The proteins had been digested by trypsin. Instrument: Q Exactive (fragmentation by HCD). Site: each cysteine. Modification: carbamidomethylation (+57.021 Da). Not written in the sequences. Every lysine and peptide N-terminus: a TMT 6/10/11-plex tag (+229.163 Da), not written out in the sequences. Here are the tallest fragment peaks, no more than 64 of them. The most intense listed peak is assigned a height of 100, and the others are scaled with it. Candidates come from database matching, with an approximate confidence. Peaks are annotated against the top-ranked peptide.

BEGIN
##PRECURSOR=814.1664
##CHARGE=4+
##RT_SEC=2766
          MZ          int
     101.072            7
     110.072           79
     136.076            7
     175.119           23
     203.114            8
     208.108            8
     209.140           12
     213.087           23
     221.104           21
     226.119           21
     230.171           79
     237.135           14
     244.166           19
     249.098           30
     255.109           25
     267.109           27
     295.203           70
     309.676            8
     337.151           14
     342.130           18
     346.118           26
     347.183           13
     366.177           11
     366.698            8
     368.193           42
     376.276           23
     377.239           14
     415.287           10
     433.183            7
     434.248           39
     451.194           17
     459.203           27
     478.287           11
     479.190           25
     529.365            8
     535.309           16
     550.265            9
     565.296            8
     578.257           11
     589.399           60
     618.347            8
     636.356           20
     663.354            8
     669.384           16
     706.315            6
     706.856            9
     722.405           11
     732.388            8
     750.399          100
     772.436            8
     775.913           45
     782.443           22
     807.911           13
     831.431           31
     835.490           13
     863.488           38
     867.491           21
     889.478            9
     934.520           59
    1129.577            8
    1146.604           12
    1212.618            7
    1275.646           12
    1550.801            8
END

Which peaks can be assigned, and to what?
y1 +R = 175.119, y3 +GK = 589.399, y3++ = 295.203, y5 +YD = 867.491, y5++ = 434.248, y7 +FD = 1129.577, y7++ = 565.296, y11++ = 807.911, b1 +F = 377.239, b2 +T = 478.287, b3 +G = 535.309, b4 +T = 636.356, b5 +N = 750.399, b6 +I = 863.488, b7 +A = 934.520, b9 +PD = 1146.604, b10 +E = 1275.646, b11++ +H = 706.856, y8-CH4SO = 1212.618, y11-CH4SO++ = 775.913, b4-H2O = 618.347, b5-H2O = 732.388, a5 = 722.405, a6 = 835.490, HV-CO internal = 209.140, PD internal = 213.087, QP internal = 226.119, HV internal = 237.135, EH-H2O internal = 249.098, EH internal = 267.109, PDE internal = 342.130, EHV internal = 366.177, GK internal = 415.287, PDEH internal = 479.190, PDEHV internal = 578.257, PDEHVQ internal = 706.315, imm(Q) = 101.072, imm(H) = 110.072, imm(Y) = 136.076, tag ion = 230.171

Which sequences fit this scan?
FTGTNIAPDEHVQPQLM[Oxidation]FDYDGKR
Estimated confidence: high, 99%